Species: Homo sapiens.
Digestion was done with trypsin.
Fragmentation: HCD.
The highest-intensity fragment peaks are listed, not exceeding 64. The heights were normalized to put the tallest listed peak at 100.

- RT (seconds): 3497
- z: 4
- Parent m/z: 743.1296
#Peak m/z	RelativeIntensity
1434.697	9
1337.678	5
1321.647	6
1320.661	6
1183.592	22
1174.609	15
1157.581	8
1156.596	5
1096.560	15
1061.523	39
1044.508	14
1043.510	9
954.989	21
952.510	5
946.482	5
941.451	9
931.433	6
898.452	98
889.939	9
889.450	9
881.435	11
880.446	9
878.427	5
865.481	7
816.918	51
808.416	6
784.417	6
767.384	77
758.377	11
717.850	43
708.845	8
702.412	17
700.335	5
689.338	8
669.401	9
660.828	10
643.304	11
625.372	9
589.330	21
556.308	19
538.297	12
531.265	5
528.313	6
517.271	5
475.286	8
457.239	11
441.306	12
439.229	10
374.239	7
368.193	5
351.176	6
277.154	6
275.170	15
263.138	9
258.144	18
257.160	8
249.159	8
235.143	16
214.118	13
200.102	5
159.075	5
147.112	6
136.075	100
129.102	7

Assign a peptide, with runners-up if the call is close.
TGVGAAVIDNYLYVVGGHSGSSYLNTVQK
Certainty: very strong, 99%

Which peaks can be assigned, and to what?
147.112 (y1), 275.170 (y2), 374.239 (y3), 475.286 (y4), 589.330 (y5), 702.412 (y6), 865.481 (y7), 952.510 (y8), 1096.560 (y10), 1183.592 (y11), 1320.661 (y12), 660.828 (y12(2+)), 689.338 (y13(2+)), 1434.697 (y14), 717.850 (y14(2+)), 767.384 (y15(2+)), 816.918 (y16(2+)), 954.989 (y18(2+)), 159.075 (b2), 258.144 (b3), 457.239 (b6), 556.308 (b7), 784.417 (b9), 898.452 (b10), 1061.523 (b11), 1174.609 (b12), 1337.678 (b13), 129.102 (y1-H2O), 257.160 (y2-H2O), 708.845 (y14-H2O(2+)), 758.377 (y15-H2O(2+)), 889.450 (y17-H2O(2+)), 889.939 (y17-NH3(2+)), 946.482 (y18-NH3(2+)), 368.193 (b5-H2O), 439.229 (b6-H2O), 538.297 (b7-H2O), 880.446 (b10-H2O), 881.435 (b10-NH3), 1043.510 (b11-H2O), 1156.596 (b12-H2O), 1157.581 (b12-NH3), 528.313 (a7), 200.102 (internal GAA), 214.118 (internal GVG), 235.143 (internal YV-CO), 249.159 (internal YL-CO), 263.138 (internal YV), 277.154 (internal YL), 351.176 (internal VGGH), 136.075 (imm. Y)